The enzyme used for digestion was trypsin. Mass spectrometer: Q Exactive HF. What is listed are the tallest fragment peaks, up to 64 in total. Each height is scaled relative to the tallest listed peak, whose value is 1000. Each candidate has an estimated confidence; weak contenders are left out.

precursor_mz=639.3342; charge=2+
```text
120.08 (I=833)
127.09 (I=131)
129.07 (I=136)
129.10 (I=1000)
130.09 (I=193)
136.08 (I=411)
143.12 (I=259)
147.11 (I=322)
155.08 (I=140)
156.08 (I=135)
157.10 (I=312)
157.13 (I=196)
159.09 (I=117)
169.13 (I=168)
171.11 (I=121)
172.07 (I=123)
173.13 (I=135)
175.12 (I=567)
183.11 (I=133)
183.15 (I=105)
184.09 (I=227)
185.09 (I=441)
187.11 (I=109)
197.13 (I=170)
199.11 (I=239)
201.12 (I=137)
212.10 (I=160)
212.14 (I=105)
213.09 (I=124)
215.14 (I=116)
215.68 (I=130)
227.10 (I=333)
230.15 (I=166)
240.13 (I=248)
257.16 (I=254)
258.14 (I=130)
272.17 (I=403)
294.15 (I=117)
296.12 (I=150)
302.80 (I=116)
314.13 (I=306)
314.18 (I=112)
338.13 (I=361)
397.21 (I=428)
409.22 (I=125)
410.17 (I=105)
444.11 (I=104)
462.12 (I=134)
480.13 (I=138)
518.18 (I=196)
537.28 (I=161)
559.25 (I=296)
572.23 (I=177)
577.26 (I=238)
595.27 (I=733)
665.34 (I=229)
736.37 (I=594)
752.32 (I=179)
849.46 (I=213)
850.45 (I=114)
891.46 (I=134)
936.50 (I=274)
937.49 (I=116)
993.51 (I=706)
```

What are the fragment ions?
175.12 is y1, 409.22 is y3, 537.28 is y4, 665.34 is y5, 736.37 is y6, 849.46 is y7, 993.51 is y9, 172.07 is b3, 240.13 is int. LGS-18, 258.14 is int. LGS, 136.08 is Y immonium

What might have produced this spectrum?
GGGLGSLAQQYAR (firm, 99%)

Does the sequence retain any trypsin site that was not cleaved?
Missed cleavages: none.

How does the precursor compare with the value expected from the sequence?
A theoretical m/z of 639.3335 puts the error at +1.1 ppm.

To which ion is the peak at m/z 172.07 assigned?
The identity of the m/z 172.07 peak is b3: the first 3 residues (GGG), charge 1+.